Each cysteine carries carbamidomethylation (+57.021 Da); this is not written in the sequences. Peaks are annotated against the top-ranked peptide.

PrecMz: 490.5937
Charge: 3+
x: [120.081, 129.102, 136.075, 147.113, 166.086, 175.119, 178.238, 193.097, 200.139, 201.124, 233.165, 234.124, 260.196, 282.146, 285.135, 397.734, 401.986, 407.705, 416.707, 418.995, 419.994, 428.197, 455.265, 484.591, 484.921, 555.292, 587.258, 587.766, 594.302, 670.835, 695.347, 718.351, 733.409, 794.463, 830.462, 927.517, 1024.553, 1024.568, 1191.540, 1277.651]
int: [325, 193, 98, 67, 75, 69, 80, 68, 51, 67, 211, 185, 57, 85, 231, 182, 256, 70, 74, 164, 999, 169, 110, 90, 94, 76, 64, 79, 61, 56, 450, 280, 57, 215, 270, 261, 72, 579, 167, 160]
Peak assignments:
* 129.102 = y1-H2O
* 147.113 = y1
* 260.196 = y2
* 282.146 = b3-NH3
* 428.197 = b4-H2O
* 484.591 = p-H2O 3+
* 484.921 = p-NH3 3+
* 733.409 = y6
* 830.462 = y7
* 927.517 = y8
* 1024.568 = y9
Proposed sequence: QAVM[Oxidation]PPPSKEEIK 0.99
Elemental formula: C64H108N16O21S
Theoretical neutral mass: 1468.7596 Da
Error: -0.2 ppm
Intensity explained: 28%
Backbone bonds with an ion: 6 of 12
Protein: MICOS complex subunit (LOC113492951, A0A7E5VE27)
Species: Trichoplusia ni

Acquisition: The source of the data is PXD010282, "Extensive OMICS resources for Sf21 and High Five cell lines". Species in the dataset: Spodoptera frugiperda and Trichoplusia ni. Protein digestion was performed with trypsin. The software merged each recognised isotope cluster into one peak at charge 1.